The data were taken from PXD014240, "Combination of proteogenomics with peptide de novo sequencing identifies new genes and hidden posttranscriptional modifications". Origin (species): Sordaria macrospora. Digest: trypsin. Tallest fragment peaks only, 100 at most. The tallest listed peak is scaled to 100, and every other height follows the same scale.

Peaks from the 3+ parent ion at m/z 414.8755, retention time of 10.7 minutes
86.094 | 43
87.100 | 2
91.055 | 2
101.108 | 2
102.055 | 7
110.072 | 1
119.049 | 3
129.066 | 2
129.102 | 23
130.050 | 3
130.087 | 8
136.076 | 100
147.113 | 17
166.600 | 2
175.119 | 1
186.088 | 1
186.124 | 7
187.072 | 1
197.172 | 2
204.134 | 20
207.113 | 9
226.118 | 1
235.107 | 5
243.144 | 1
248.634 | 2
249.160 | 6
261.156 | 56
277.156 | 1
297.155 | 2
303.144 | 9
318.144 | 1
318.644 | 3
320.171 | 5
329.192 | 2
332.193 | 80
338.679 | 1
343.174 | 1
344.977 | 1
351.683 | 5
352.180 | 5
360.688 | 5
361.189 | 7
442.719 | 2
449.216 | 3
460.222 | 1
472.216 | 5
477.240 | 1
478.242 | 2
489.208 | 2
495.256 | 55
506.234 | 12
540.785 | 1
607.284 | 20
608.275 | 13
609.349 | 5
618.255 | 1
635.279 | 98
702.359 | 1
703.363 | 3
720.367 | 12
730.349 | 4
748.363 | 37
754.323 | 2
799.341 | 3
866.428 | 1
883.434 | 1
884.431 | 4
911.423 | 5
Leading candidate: YREGELYAGGK
Reliability: firm, 99%
Alternatives: none found
Modified residues: none
Species: Sordaria macrospora
Measured neutral mass: 1241.605 Da
Peaks accounted for: 86.094 [imm. L/I], 101.108 [imm. K], 102.055 [imm. E], 129.066 [int. AG], 129.102 [y1-18], 130.087 [y1-17], 136.076 [imm. Y], 147.113 [y1], 166.600 [y4(2+)], 186.088 [int. AGG], 186.124 [y2-18], 187.072 [int. EG], 204.134 [y2], 207.113 [int. YA-28], 235.107 [int. YA], 243.144 [y3-18], 249.160 [int. LY-28], 261.156 [y3], 277.156 [int. LY], 303.144 [b2-17], 318.144 [b5(2+)], 320.171 [b2], 332.193 [y4], 343.174 [int. REG], 449.216 [b3], 472.216 [int. REGE], 478.242 [a4], 489.208 [b4-17], 495.256 [y5], 506.234 [b4], 607.284 [a5], 618.255 [b5-17], 635.279 [b5], 720.367 [a6], 730.349 [b6-18], 748.363 [b6], 883.434 [a7], 911.423 [b7]